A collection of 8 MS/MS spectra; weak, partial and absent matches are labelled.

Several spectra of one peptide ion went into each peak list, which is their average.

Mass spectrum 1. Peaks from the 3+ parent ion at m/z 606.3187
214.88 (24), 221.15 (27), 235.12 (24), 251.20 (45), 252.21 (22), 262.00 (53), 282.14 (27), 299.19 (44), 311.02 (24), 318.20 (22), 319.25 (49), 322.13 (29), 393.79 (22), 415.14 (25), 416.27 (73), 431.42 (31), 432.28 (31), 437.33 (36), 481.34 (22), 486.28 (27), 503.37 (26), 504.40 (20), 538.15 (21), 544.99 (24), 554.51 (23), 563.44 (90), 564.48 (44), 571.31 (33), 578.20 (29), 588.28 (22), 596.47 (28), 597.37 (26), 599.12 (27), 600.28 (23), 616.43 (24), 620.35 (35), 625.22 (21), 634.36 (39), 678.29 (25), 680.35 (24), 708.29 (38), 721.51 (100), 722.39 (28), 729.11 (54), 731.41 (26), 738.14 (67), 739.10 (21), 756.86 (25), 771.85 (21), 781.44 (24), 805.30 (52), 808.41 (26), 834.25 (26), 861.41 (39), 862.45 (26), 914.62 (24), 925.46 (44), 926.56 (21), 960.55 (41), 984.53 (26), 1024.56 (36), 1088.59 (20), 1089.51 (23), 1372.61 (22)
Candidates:
1. AINFGLIYGM[+15.9949]SAFGLAR, probability 99%
Modifications: oxidation on M10
Organism: Escherichia coli
Fragment ions:
214.88 24 ?
221.15 27 ?
235.12 24 ?
251.20 45 ?
252.21 22 ?
262.00 53 ?
282.14 27 b3-NH3 or y5²⁺
299.19 44 b3
311.02 24 ?
318.20 22 ?
319.25 49 ?
322.13 29 ?
393.79 22 ?
415.14 25 ?
416.27 73 y4
431.42 31 ?
432.28 31 ?
437.33 36 ?
481.34 22 ?
486.28 27 b5-NH3
503.37 26 b5
504.40 20 ?
538.15 21 ?
544.99 24 y10²⁺
554.51 23 ?
563.44 90 y5
564.48 44 y5+i
571.31 33 ?
578.20 29 ?
588.28 22 ?
596.47 28 ?
597.37 26 ?
599.12 27 ?
600.28 23 ?
616.43 24 b6
620.35 35 ?
625.22 21 ?
634.36 39 y6
678.29 25 ?
680.35 24 ?
708.29 38 ?
721.51 100 y7
722.39 28 y7+i
729.11 54 ?
731.41 26 ?
738.14 67 ?
739.10 21 ?
756.86 25 ?
771.85 21 ?
781.44 24 ?
805.30 52 ?
808.41 26 ?
834.25 26 ?
861.41 39 ?
862.45 26 ?
914.62 24 ?
925.46 44 y9
926.56 21 y9+i
960.55 41 ?
984.53 26 ?
1024.56 36 ?
1088.59 20 y10
1089.51 23 ?
1372.61 22 ?

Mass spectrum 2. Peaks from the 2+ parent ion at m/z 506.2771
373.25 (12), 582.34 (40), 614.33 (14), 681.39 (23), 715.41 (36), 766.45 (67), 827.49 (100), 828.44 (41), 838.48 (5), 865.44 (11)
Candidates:
1. ALLTHDDVK, probability 90%
Modifications: none
Organism: Escherichia coli
Fragment ions:
373.25 12 ?
582.34 40 ?
614.33 14 ?
681.39 23 ?
715.41 36 ?
766.45 67 b7
827.49 100 y7
828.44 41 y7+i
838.48 5 ?
865.44 11 b8

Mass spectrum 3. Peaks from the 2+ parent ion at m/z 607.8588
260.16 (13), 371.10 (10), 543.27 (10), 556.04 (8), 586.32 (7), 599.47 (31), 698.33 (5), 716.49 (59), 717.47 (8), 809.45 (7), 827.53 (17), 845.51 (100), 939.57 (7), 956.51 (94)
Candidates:
1. LKQELANGTLK, probability 90%
Modifications: none
Organism: Escherichia coli
Fragment ions:
260.16 13 y2
371.10 10 ?
543.27 10 ?
556.04 8 ?
586.32 7 y6-NH3
599.47 31 ?
698.33 5 y7-H2O
716.49 59 y7
717.47 8 y7+i
809.45 7 ?
827.53 17 y8-H2O
845.51 100 y8
939.57 7 ?
956.51 94 y9-NH3

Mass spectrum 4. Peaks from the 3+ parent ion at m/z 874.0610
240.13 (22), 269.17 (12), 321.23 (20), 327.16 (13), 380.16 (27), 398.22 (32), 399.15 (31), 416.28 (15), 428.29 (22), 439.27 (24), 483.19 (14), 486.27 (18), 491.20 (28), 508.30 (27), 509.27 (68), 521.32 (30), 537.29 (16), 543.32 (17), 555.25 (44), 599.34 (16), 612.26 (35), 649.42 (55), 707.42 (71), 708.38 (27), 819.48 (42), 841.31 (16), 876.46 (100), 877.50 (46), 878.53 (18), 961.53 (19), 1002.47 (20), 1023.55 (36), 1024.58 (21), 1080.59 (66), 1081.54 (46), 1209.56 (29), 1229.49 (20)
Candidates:
1. Q[-17.0265]N[+0.9840]GDGVGGSITYDYEGFGIGGAISSSK, probability 90%
Modifications: cyclisation to pyroglutamate on Q1 and deamidation on N2
Organism: Escherichia coli
Fragment ions:
240.13 22 ?
269.17 12 ?
321.23 20 y3
327.16 13 ?
380.16 27 ?
398.22 32 ?
399.15 31 ?
416.28 15 ?
428.29 22 ?
439.27 24 ?
483.19 14 ?
486.27 18 ?
491.20 28 ?
508.30 27 ?
509.27 68 ?
521.32 30 y5
537.29 16 b6-H2O
543.32 17 ?
555.25 44 b6
599.34 16 ?
612.26 35 b7
649.42 55 y7
707.42 71 ?
708.38 27 ?
819.48 42 y9
841.31 16 a10
876.46 100 y10
877.50 46 y10+i
878.53 18 ?
961.53 19 ?
1002.47 20 ?
1023.55 36 y11
1024.58 21 y11+i
1080.59 66 y12
1081.54 46 y12+i
1209.56 29 y13
1229.49 20 ?

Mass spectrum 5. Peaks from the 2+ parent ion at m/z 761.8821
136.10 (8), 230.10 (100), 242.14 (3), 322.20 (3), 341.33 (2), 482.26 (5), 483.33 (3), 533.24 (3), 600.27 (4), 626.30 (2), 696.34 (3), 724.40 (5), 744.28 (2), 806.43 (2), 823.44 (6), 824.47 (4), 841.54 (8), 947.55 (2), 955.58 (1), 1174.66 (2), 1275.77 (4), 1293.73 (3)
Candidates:
1. QLSGLSGVVMGYTPN, probability 60%
Fragment ions:
136.10 8 Y immonium
230.10 100 y2
242.14 3 b2
322.20 3 ?
341.33 2 ?
482.26 5 b5-NH3
483.33 3 ?
533.24 3 y5-H2O
600.27 4 ?
626.30 2 b7-NH3
696.34 3 ?
724.40 5 b8-H2O
744.28 2 ?
806.43 2 ?
823.44 6 b9-H2O
824.47 4 ?
841.54 8 b9
947.55 2 ?
955.58 1 b10-NH3
1174.66 2 b12-H2O
1275.77 4 b13-H2O
1293.73 3 b13

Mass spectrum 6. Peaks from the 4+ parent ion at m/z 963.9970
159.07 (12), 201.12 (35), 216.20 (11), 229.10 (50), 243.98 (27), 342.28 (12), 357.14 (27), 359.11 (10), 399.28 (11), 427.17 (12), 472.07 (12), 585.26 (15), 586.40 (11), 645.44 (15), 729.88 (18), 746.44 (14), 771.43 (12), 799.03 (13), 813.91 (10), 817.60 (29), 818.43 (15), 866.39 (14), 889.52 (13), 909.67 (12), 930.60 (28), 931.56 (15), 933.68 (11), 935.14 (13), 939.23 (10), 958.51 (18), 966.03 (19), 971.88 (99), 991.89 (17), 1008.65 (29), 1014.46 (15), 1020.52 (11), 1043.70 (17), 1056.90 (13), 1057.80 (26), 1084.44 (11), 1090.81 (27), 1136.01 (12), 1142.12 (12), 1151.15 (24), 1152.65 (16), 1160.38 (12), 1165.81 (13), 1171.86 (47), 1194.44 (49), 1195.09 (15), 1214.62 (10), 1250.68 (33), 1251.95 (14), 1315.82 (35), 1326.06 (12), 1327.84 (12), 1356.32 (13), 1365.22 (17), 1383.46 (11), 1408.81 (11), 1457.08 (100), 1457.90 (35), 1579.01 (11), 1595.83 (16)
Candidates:
1. DLIGWIDQPSVELSN[+0.9840]ALMHHPDINLILATGGPGMVK, probability 70%
2. DLIGWIDQPSVELSNALMHHPDIN[+0.9840]LILATGGPGMVK, probability 30%
Organism: Escherichia coli
Fragment ions, assuming the first:
159.07 12 W immonium
201.12 35 a2
216.20 11 ?
229.10 50 b2
243.98 27 ?
342.28 12 b3
357.14 27 ?
359.11 10 ?
399.28 11 b4
427.17 12 ?
472.07 12 ?
585.26 15 b5
586.40 11 ?
645.44 15 y7
729.88 18 ?
746.44 14 y8
771.43 12 ?
799.03 13 ?
813.91 10 ?
817.60 29 y9
818.43 15 y9+i
866.39 14 ?
889.52 13 ?
909.67 12 ?
930.60 28 y10
931.56 15 y10+i
933.68 11 ?
935.14 13 ?
939.23 10 ?
958.51 18 ?
966.03 19 ?
971.88 99 y28³⁺
991.89 17 ?
1008.65 29 ?
1014.46 15 y29³⁺
1020.52 11 b9-H2O
1043.70 17 y11
1056.90 13 ?
1057.80 26 y20²⁺
1084.44 11 ?
1090.81 27 ?
1136.01 12 ?
1142.12 12 ?
1151.15 24 ?
1152.65 16 y32³⁺
1160.38 12 ?
1165.81 13 ?
1171.86 47 ?
1194.44 49 y23²⁺
1195.09 15 ?
1214.62 10 ?
1250.68 33 y24²⁺
1251.95 14 ?
1315.82 35 ?
1326.06 12 ?
1327.84 12 ?
1356.32 13 ?
1365.22 17 ?
1383.46 11 ?
1408.81 11 ?
1457.08 100 y28²⁺
1457.90 35 ?
1579.01 11 ?
1595.83 16 y16

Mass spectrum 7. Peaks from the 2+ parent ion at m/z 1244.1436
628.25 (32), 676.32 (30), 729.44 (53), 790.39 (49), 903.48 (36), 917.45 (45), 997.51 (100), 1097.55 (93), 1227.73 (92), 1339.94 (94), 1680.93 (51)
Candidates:
1. NISMGAAYLNILETGPLAGIEDPK, probability 60%
Fragment ions:
628.25 32 b7-NH3
676.32 30 ?
729.44 53 y7
790.39 49 b8-H2O
903.48 36 b9-H2O
917.45 45 ?
997.51 100 ?
1097.55 93 y11
1227.73 92 ?
1339.94 94 y13
1680.93 51 ?

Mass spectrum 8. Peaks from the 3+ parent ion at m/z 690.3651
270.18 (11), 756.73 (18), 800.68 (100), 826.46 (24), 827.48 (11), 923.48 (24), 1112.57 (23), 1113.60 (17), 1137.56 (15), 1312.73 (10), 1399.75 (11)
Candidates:
1. AEGLVSLSSLTGQHGVMQVR, probability 90%
Modifications: none
Organism: Escherichia coli
Fragment ions:
270.18 11 ?
756.73 18 y14²⁺
800.68 100 y15²⁺
826.46 24 y7
827.48 11 y7+i
923.48 24 ?
1112.57 23 y10
1113.60 17 y10+i
1137.56 15 ?
1312.73 10 y12
1399.75 11 y13

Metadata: Sample origin: Escherichia coli. The data were collected using HCD fragmentation. Expect fragment mass errors of up to 0.5 m/z.